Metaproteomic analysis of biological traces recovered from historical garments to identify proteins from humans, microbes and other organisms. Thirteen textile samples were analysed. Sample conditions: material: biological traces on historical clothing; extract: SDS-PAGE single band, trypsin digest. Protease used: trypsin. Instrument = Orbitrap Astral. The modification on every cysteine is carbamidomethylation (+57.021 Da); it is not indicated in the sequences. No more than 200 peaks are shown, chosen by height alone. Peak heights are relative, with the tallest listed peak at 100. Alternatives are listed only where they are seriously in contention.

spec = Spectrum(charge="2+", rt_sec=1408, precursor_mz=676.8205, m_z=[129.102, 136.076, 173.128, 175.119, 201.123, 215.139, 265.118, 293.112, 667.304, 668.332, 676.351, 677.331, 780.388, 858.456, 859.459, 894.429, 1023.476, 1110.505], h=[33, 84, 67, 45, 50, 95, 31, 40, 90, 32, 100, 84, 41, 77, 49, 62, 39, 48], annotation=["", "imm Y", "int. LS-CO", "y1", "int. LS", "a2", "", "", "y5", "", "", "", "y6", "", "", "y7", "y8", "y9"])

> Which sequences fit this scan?
ELSENLDDYVR
Confidence: secure

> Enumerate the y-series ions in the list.
y1, y5, y6, y7, y8 and y9.